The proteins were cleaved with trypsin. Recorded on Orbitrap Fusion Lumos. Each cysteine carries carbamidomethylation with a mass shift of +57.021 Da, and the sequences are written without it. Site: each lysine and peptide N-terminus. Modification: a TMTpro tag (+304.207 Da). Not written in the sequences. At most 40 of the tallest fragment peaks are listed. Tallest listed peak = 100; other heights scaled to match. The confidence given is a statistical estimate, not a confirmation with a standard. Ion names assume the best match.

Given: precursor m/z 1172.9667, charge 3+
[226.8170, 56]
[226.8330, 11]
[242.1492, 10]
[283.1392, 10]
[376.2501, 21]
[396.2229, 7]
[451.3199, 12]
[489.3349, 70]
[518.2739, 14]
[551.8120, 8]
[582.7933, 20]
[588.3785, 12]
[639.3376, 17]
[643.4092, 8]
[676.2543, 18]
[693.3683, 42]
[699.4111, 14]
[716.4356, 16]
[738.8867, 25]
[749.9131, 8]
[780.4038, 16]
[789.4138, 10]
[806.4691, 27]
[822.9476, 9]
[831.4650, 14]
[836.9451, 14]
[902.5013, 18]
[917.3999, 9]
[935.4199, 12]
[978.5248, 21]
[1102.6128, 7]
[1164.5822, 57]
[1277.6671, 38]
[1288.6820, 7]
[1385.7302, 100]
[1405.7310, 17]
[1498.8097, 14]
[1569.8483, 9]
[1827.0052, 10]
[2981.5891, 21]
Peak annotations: 451.3199 (y1) | 588.3785 (y2) | 716.4356 (y3) | 831.4650 (y4) | 902.5013 (y5) | 1102.6128 (y7) | 551.8120 (y7^2+) | 1288.6820 (y9) | 1385.7302 (y10) | 693.3683 (y10^2+) | 1498.8097 (y11) | 749.9131 (y11^2+) | 1569.8483 (y12) | 1827.0052 (y15) | 376.2501 (b1) | 489.3349 (b2) | 643.4092 (b4) | 806.4691 (b5) | 978.5248 (b7) | 1164.5822 (b9) | 1277.6671 (b10) | 1405.7310 (b11) | 699.4111 (y3-NH3) | 242.1492 (internal IQ)
Leading candidate: ALPGYGDGEIQATISGLALPGETVADQHK
How sure: firm
Chemical formula: C143[13C]14H252N36[15N]4O50 | Matched intensity: 68% | Backbone bonds with an ion: 19 of 28 | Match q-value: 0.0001